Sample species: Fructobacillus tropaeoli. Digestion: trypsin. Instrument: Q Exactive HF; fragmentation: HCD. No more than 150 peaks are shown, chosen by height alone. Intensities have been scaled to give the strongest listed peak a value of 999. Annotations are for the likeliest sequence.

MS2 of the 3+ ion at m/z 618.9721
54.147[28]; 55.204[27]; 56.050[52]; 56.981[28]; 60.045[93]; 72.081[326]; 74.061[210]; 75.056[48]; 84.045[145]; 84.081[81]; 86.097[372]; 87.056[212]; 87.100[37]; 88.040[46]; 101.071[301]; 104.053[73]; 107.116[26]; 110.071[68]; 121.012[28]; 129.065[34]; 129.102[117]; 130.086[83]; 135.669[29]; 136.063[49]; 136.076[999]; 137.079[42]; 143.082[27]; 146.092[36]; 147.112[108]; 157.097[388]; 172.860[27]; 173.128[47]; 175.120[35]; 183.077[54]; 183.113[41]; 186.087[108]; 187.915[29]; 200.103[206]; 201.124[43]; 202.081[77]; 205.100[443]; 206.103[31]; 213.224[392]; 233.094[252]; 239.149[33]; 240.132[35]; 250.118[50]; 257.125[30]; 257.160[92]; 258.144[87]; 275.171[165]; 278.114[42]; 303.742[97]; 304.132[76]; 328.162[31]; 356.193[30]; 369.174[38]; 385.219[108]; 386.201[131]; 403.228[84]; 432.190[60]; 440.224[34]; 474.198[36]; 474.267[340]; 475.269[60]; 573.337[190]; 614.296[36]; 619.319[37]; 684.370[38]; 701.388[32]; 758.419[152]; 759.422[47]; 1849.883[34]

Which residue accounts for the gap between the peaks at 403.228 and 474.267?
The step is 71.039; alanine (A) has residue mass 71.037 and matches it.

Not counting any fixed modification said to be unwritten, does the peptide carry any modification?
The answer is no.

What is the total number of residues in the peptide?
Residue count: 17.

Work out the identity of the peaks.
147.112 = y1; 74.061 = y1(2+); 275.171 = y2; 403.228 = y3; 474.267 = y4; 573.337 = y5; 701.388 = y6; 758.419 = y7; 233.094 = b2; 304.132 = b3; 432.190 = b4; 129.102 = y1-H2O; 130.086 = y1-NH3; 257.160 = y2-H2O; 258.144 = y2-NH3; 385.219 = y3-H2O; 386.201 = y3-NH3; 684.370 = y6-NH3; 614.296 = b6-H2O; 205.100 = a2; 173.128 = SL-CO internal; 183.113 = SL-H2O internal; 186.087 = GQ internal; 200.103 = AQ internal; 201.124 = SL internal; 202.081 = SN internal; 250.118 = NY-CO internal; 257.125 = QQ internal; 278.114 = NY internal; 328.162 = AQQ internal; 356.193 = GQVA internal; 60.045 = imm(S); 72.081 = imm(V); 84.045 = imm(Q-NH3); 84.081 = imm(K-NH3); 86.097 = imm(L/I); 87.056 = imm(N); 101.071 = imm(Q); 104.053 = imm(M); 136.076 = imm(Y); 87.100 = imm(L/I) iso1; 137.079 = imm(Y) iso1; 206.103 = a2 iso1; 475.269 = y4 iso1; 759.422 = y7 iso1

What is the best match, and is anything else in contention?
TMAQSLTSNYGQVAQQK - 99%

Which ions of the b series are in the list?
b2, b3 and b4.

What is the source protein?
Amino acid ABC transporter substrate-binding protein (FTRO_0041350, A0A3F3H1B6), residues 146 to 162.

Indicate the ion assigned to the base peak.
What appears at m/z 136.076 is imm(Y), namely the immonium ion of tyrosine.